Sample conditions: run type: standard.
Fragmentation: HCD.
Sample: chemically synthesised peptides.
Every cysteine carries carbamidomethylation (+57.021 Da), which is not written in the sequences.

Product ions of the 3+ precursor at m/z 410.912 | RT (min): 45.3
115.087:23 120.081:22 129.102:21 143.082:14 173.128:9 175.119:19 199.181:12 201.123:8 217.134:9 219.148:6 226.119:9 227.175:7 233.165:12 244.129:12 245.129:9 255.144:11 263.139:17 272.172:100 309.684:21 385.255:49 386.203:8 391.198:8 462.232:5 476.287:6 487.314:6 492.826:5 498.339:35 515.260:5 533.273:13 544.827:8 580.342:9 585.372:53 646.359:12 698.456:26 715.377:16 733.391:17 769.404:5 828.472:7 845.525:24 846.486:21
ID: AADKFLSLIPR, 0.99
Mods: none | Molecular formula: C57H95N15O15 | Explained intensity: 79% | Bond coverage: 10 of 10 | Order taken from the database: none
Assignments: 272.172 y2 | 585.372 y5 | 385.255 y3 | 498.339 y4 | 698.456 y6 | 845.525 y7 | 115.087 a2 | 120.081 immonium F | 175.119 y1 | 733.391 b7 | 715.377 b7-H2O | 143.082 b2 | 533.273 b5 | 199.181 LI-CO internal | 646.359 b6 | 244.129 DK internal | 255.144 y2-NH3 | 580.342 y10++ | 173.128 LS-CO internal | 201.123 LS internal | 391.198 DKF internal | 544.827 y9++ | 386.203 b4 | 227.175 LI internal | 487.314 y8++ | 476.287 KFLS internal | 462.232 ADKF internal | 515.260 b5-H2O